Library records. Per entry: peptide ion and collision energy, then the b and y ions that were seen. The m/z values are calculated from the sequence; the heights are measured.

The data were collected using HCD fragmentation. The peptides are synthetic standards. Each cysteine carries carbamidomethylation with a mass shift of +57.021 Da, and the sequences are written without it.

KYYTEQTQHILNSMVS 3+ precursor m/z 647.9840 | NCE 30
-----
106.050 (25) [y1];
205.118 (29) [y2];
590.275 (28) [b9²⁺];
629.316 (11) [y11²⁺];
646.817 (22) [b10²⁺];
703.359 (31) [b11²⁺];
760.381 (43) [b12²⁺];
803.897 (100) [b13²⁺];
869.417 (31) [b14²⁺];
918.951 (7) [b15²⁺];
1042.484 (6) [b8]
-----

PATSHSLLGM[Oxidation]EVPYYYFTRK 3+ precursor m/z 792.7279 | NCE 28
-----
147.113 (3) [y1];
169.097 (7) [b2];
270.145 (2) [b3];
432.732 (3) [b9²⁺];
494.236 (3) [b5];
506.250 (18) [b10²⁺];
551.330 (3) [y4];
569.290 (54) [y8²⁺];
570.771 (72) [b11²⁺];
581.268 (3) [b6];
620.306 (21) [b12²⁺];
694.352 (8) [b7];
714.393 (16) [y5];
807.436 (16) [b8];
877.457 (18) [y6];
1010.503 (9) [y16²⁺];
1011.493 (10) [b10];
1040.520 (10) [y7];
1137.573 (100) [y8];
1140.535 (20) [b11];
1239.604 (18) [b12]
-----

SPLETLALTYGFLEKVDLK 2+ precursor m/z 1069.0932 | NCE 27
-----
147.113 (18) [y1];
185.092 (17) [b2];
260.197 (21) [y2];
298.176 (38) [b3];
375.224 (22) [y3];
427.219 (15) [b4];
528.266 (17) [b5];
641.350 (19) [b6];
656.861 (17) [y11²⁺];
712.388 (47) [b7];
825.472 (16) [b8];
1048.604 (38) [y9];
1211.667 (53) [y10];
1312.715 (100) [y11];
1425.799 (68) [y12];
1496.836 (98) [y13];
1609.920 (20) [y14];
1710.968 (18) [y15]
-----

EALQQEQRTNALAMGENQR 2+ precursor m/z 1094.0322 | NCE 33
-----
175.119 (43) [y1];
303.178 (12) [y2];
417.220 (45) [y3];
603.284 (29) [y5];
734.325 (15) [y6];
744.870 (100) [y13²⁺];
805.362 (47) [y7];
918.446 (24) [y8];
1029.511 (78) [y18²⁺];
1103.526 (14) [y10];
1204.574 (36) [y11]
-----

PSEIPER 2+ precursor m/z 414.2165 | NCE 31
-----
175.119 (14) [y1];
185.092 (12) [b2];
304.162 (1) [y2];
314.135 (16) [b3];
401.214 (38) [y3];
427.219 (3) [b4];
514.298 (27) [y4];
643.341 (34) [y5];
730.373 (100) [y6]
-----

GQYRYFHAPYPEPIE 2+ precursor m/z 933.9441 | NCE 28
-----
148.060 (6) [y1];
358.197 (100) [y3];
476.725 (7) [b7²⁺];
512.243 (18) [b8²⁺];
560.770 (9) [b9²⁺];
584.293 (64) [y5];
642.301 (29) [b10²⁺];
668.315 (6) [b5];
747.356 (9) [y6];
755.349 (75) [b12²⁺];
803.875 (20) [b13²⁺];
815.383 (12) [b6];
841.404 (6) [y13²⁺];
844.409 (38) [y7];
860.418 (45) [b14²⁺];
915.446 (27) [y8];
952.442 (48) [b7];
1023.480 (82) [b8];
1052.505 (7) [y9];
1283.596 (73) [b10];
1509.691 (34) [b12]
-----

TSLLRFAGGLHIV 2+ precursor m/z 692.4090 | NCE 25
-----
118.086 (1) [y1];
231.170 (3) [y2];
302.171 (4) [b3];
368.229 (9) [y3];
452.256 (5) [b9²⁺];
577.327 (100) [b11²⁺];
595.356 (2) [y6];
633.870 (76) [b12²⁺];
789.462 (3) [b7];
903.505 (2) [b9];
1016.589 (16) [b10];
1153.648 (4) [b11]
-----

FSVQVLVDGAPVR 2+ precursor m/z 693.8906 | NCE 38
-----
175.119 (40) [y1];
235.108 (20) [b2];
334.176 (5) [b3];
371.240 (17) [y3];
442.277 (4) [y4];
462.235 (12) [b4];
499.299 (100) [y5];
614.326 (35) [y6];
713.394 (43) [y7];
826.478 (73) [y8];
925.547 (39) [y9];
1053.605 (22) [y10];
1152.674 (9) [y11]
-----

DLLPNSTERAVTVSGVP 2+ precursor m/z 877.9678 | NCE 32
-----
116.071 (75) [y1];
215.139 (8) [y2];
229.118 (100) [b2];
342.202 (29) [b3];
549.283 (8) [b10²⁺];
598.817 (6) [b11²⁺];
640.330 (14) [b6];
649.341 (11) [b12²⁺];
1097.559 (5) [b10];
1196.627 (18) [b11];
1297.675 (10) [b12];
1396.743 (8) [b13];
1413.733 (10) [y14];
1540.797 (8) [b15]
-----

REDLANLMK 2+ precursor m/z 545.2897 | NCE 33
-----
147.113 (66) [y1];
257.635 (1) [b4²⁺];
278.153 (35) [y2];
286.151 (2) [b2];
293.153 (7) [b5²⁺];
350.175 (8) [b6²⁺];
391.237 (6) [y3];
401.178 (16) [b3];
406.717 (6) [b7²⁺];
505.280 (3) [y4];
514.262 (15) [b4];
576.317 (2) [y5];
585.299 (22) [b5];
689.401 (5) [y6];
699.342 (100) [b6];
804.428 (1) [y7];
812.426 (69) [b7];
933.471 (2) [y8];
943.467 (39) [b8]
-----

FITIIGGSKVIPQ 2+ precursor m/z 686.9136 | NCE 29
-----
147.076 (9) [y1];
244.129 (100) [y2];
261.160 (11) [b2];
357.213 (4) [y3];
362.207 (16) [b3];
449.771 (1) [y9²⁺];
456.282 (1) [y4];
459.276 (1) [b9²⁺];
475.292 (9) [b4];
506.314 (1) [y10²⁺];
508.811 (1) [b10²⁺];
556.837 (1) [y11²⁺];
584.377 (1) [y5];
588.376 (2) [b5];
613.879 (1) [b12²⁺];
645.397 (1) [b6];
671.409 (1) [y6];
702.419 (1) [b7];
728.430 (3) [y7];
785.452 (12) [y8];
789.451 (1) [b8];
898.536 (8) [y9];
917.545 (2) [b9];
1011.620 (2) [y10];
1016.614 (8) [b10];
1112.667 (3) [y11];
1129.698 (19) [b11];
1226.751 (1) [b12]
-----

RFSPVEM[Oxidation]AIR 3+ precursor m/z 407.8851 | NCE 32
-----
175.119 (32) [y1];
244.634 (2) [b4²⁺];
288.203 (8) [y2];
304.177 (7) [b2];
359.240 (19) [y3];
391.209 (100) [b3];
488.262 (3) [b4];
506.276 (12) [y4];
587.330 (18) [b5];
635.318 (15) [y5];
716.373 (8) [b6];
734.387 (1) [y6]
-----

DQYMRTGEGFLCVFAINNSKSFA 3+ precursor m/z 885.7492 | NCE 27
-----
237.123 (32) [y2];
244.093 (42) [b2];
452.250 (22) [y4];
539.282 (31) [y5];
593.253 (32) [b10²⁺];
649.795 (55) [b11²⁺];
653.325 (35) [y6];
729.811 (100) [b12²⁺];
767.368 (83) [y7];
779.345 (52) [b13²⁺];
852.879 (37) [b14²⁺];
880.452 (79) [y8];
888.398 (32) [b15²⁺];
951.489 (37) [y9];
1098.558 (72) [y10];
1185.499 (60) [b10];
1197.626 (40) [y11];
1210.062 (50) [b21²⁺];
1298.583 (56) [b11]
-----

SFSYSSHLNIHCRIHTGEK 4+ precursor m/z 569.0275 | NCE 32
-----
147.113 (43) [y1];
235.108 (38) [b2];
322.140 (9) [b3];
333.177 (10) [y3];
538.948 (9) [y13³⁺];
567.958 (9) [y14³⁺];
596.969 (32) [y15³⁺];
625.825 (9) [y10²⁺];
651.323 (32) [y16³⁺];
680.334 (100) [y17³⁺];
682.846 (21) [y11²⁺];
729.357 (9) [y18³⁺];
739.388 (43) [y12²⁺];
807.918 (19) [y13²⁺];
851.434 (23) [y14²⁺];
894.950 (60) [y15²⁺]
-----